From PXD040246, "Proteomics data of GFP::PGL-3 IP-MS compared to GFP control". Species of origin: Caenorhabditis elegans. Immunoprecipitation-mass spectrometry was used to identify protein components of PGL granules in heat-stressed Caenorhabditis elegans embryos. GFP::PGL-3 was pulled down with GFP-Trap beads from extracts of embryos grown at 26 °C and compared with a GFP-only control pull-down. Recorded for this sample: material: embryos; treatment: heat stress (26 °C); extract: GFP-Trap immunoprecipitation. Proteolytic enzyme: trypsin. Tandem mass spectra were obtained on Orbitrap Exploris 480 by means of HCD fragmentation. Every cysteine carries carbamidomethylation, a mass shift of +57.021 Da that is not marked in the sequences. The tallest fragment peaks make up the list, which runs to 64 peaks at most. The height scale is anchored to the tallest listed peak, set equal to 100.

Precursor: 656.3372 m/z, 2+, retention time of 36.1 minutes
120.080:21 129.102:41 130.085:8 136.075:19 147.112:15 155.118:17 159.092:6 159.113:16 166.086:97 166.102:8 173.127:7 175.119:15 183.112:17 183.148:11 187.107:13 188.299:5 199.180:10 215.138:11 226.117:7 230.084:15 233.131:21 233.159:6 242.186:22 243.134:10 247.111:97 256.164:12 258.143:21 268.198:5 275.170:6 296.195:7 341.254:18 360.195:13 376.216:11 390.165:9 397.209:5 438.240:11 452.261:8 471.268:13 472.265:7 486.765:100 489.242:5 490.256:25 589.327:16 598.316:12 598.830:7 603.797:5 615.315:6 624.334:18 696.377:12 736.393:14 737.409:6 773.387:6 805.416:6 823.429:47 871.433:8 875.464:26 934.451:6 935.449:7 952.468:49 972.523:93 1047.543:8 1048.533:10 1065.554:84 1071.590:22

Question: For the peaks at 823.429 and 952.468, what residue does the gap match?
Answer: A residue mass of 129.043, that of glutamate (E), matches the observed gap of 129.039.

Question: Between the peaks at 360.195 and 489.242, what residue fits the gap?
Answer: Taking the difference yields 129.047, in agreement with glutamate (E), residue mass 129.043.

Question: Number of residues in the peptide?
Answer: 11 residues long.

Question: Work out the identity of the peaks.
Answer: 147.11 = y1, 275.17 = y2, 376.22 = y3, 490.26 = y4, 589.33 = y5, 736.39 = y6, 823.43 = y7, 952.47 = y8, 1065.55 = y9, 247.11 = b2, 360.20 = b3, 489.24 = b4, 129.10 = y1-H2O, 130.09 = y1-NH3, 258.14 = y2-NH3, 805.42 = y7-H2O, 934.45 = y8-H2O, 935.45 = y8-NH3, 1047.54 = y9-H2O, 1048.53 = y9-NH3, 183.11 = b2-CH4SO, 296.20 = b3-CH4SO, 624.33 = parent-CH4SO++, 390.17 = int. M[Oxidation]LE, 120.08 = imm F

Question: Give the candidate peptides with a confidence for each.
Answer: VM[Oxidation]LESFVNTQK
Probability: 99%
Alternative assignments: none

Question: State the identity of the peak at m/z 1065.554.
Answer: You are looking at y9 at m/z 1065.554, which corresponds to the last 9 residues (LESFVNTQK), charge 1+.